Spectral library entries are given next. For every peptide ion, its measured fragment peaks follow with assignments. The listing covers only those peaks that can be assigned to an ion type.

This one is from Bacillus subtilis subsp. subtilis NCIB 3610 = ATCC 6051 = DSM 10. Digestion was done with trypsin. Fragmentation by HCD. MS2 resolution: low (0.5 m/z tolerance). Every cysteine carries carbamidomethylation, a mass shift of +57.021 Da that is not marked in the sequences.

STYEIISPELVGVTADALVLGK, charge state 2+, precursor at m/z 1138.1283
pk 317.1 28 "y3"
pk 334.2 41 "b3-H2O"
pk 352.1 15 "b3"
pk 416.1 17 "y4"
pk 453.2 17 "a4"
pk 463.1 24 "b4-H2O"
pk 481.1 100 "b4"
pk 482.1 37 "b4 isotope"
pk 566.2 21 "a5"
pk 576.2 37 "b5-H2O"
pk 577.2 14 "b5-H2O isotope"
pk 594.2 56 "b5"
pk 600.3 18 "y6"
pk 887.5 20 "y9"
pk 1043.5 32 "y11"
pk 1142.5 12 "y12"
P(correct): 99%

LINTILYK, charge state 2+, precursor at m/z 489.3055
pk 227.2 24 "b2"
pk 310.2 24 "y2"
pk 341.2 7 "b3"
pk 376.2 13 "y6++"
pk 423.2 24 "y3"
pk 442.3 17 "b4"
pk 536.3 9 "y4"
pk 637.3 11 "y5"
pk 733.4 5 "y6-H2O"
pk 751.4 100 "y6"
pk 752.5 19 "y6 isotope"
pk 864.4 20 "y7"
pk 865.4 6 "y7 isotope"
P(correct): 99%

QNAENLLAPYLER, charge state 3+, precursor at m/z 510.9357
pk 243.1 5 "b2"
pk 339.4 65 "y5++"
pk 374.8 12 "y6++"
pk 417.2 21 "y3"
pk 425.2 4 "b4-H2O"
pk 426.2 5 "b4-NH3"
pk 443.2 5 "b4"
pk 539.2 8 "b5-H2O"
pk 540.2 8 "b5-NH3"
pk 557.2 25 "b5"
pk 580.2 27 "y4"
pk 581.2 7 "y4 isotope"
pk 652.2 11 "b6-H2O"
pk 660.2 5 "y5-NH3"
pk 670.2 30 "b6"
pk 671.3 10 "b6 isotope"
pk 677.3 100 "y5"
pk 678.2 31 "y5 isotope"
pk 748.3 50 "y6"
pk 749.3 15 "y6 isotope"
pk 861.4 7 "y7"
P(correct): 99%

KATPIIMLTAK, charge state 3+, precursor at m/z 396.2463
pk 201.1 17 "y2-NH3"
pk 283.1 14 "b3-H2O"
pk 301.2 44 "b3"
pk 319.2 62 "y3"
pk 398.3 46 "b4"
pk 414.2 19 "y4-H2O"
pk 432.2 66 "y4"
pk 511.3 81 "b5"
pk 512.3 18 "b5 isotope"
pk 563.2 100 "y5"
pk 564.2 27 "y5 isotope"
pk 624.3 25 "b6"
pk 676.3 55 "y6"
P(correct): 99%

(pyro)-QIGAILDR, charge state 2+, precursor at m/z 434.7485
pk 225.2 18 "b2"
pk 254.1 8 "a3"
pk 258.7 11 "y4++"
pk 273.1 5 "y2-NH3"
pk 282.1 31 "b3"
pk 290.1 25 "y2"
pk 325.2 26 "a4"
pk 336.2 4 "b4-NH3"
pk 353.2 36 "b4"
pk 354.1 3 "b4 isotope"
pk 386.1 5 "y3-NH3"
pk 403.2 100 "y3"
pk 404.1 13 "y3 isotope"
pk 438.2 9 "a5"
pk 466.1 3 "b5"
pk 499.2 3 "y4-NH3"
pk 516.2 93 "y4"
pk 517.2 18 "y4 isotope"
pk 587.2 9 "y5"
pk 626.3 3 "y6-H2O"
pk 644.3 33 "y6"
pk 645.5 4 "y6 isotope"
P(correct): 99%

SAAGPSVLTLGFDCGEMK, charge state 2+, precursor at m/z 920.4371
pk 278.2 47 "y2"
pk 287.0 26 "b4"
pk 366.1 25 "b5-H2O"
pk 384.2 24 "b5"
pk 453.1 30 "b6-H2O"
pk 464.2 46 "y4"
pk 552.1 29 "b7-H2O"
pk 624.2 59 "y5"
pk 739.2 38 "y6"
pk 886.2 26 "y7"
pk 943.3 100 "y8"
pk 1056.3 56 "y9"
pk 1157.4 70 "y10"
P(correct): 99%